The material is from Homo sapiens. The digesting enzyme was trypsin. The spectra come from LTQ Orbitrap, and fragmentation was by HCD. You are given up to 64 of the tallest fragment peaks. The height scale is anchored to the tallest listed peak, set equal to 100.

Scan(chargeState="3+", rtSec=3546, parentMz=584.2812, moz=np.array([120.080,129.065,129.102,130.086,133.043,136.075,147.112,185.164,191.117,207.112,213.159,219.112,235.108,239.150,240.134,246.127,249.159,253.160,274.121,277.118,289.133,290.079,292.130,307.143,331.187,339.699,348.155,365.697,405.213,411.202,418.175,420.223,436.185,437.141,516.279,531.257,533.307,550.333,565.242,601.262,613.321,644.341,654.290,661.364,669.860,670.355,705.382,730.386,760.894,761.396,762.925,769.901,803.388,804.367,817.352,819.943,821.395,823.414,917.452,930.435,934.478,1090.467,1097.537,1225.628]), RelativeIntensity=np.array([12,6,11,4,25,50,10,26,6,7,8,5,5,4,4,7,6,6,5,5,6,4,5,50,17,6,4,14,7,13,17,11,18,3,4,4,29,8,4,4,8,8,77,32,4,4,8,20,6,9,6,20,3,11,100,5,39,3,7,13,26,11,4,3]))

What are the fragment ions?
| m/z | ion |
|---|---|
| 120.080 | b2-H2O++ |
| 129.102 | y1-H2O+ |
| 130.086 | y1-NH3+ |
| 133.043 | immonium C(cam) |
| 136.075 | immonium Y |
| 147.112 | y1+ |
| 191.117 | internal-AF-CO |
| 207.112 | internal-YA-CO |
| 219.112 | internal-AF |
| 235.108 | internal-YA |
| 239.150 | b2-H2O+ |
| 240.134 | b2-NH3+ |
| 246.127 | internal-C[+57.0215]L-CO |
| 274.121 | internal-C[+57.0215]L |
| 277.118 | internal-FE |
| 289.133 | y2-H2O+ |
| 290.079 | internal-EC[+57.0215] |
| 292.130 | y4++ |
| 307.143 | y2+ |
| 331.187 | b5++ |
| 348.155 | internal-AFE |
| 405.213 | internal-QYI |
| 411.202 | b6++ |
| 418.175 | y3-H2O+ |
| 420.223 | b3+ |
| 436.185 | y3+ |
| 516.279 | b4-NH3+ |
| 533.307 | b4+ |
| 565.242 | y4-H2O+ |
| 644.341 | b5-NH3+ |
| 654.290 | y5+ |
| 661.364 | b5+ |
| 803.388 | b6-H2O+ |
| 804.367 | b6-NH3+ |
| 817.352 | y6+ |
| 821.395 | b6+ |
| 917.452 | b7-NH3+ |
| 930.435 | y7+ |
| 934.478 | b7+ |
| 1090.467 | y8+ |
| 1097.537 | b8+ |

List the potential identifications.
KQYIQC[+57.0215]LYAFEC[+57.0215]K (confidence 99%)

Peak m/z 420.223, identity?
You are looking at b3+ at m/z 420.223, which corresponds to the first 3 residues (KQY), charge 1+.